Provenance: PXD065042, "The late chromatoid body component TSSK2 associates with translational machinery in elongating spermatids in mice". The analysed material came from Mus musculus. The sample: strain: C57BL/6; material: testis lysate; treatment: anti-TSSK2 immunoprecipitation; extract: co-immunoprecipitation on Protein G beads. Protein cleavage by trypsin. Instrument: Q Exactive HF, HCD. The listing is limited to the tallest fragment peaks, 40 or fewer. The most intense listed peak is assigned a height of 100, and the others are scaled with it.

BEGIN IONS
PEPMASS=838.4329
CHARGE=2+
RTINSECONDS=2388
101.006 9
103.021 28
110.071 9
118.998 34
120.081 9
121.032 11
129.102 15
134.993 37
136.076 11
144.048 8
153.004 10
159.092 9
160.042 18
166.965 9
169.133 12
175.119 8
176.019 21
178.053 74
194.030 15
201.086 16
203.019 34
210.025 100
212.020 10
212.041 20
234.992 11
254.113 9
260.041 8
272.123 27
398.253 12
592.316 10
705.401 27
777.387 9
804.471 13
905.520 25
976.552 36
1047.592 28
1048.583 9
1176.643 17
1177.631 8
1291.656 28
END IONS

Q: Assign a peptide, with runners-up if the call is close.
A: EAALDEAATVLQAAFR
P(correct): 0.99

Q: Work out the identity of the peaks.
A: immonium F (120.081), y_1 (175.119), b_2 (201.086), b_3-H2O (254.113), b_3 (272.123), y_5 (592.316), y_6 (705.401), y_7 (804.471), y_8 (905.520), y_9 (976.552), y_10 (1047.592), y_11 (1176.643), y_12 (1291.656)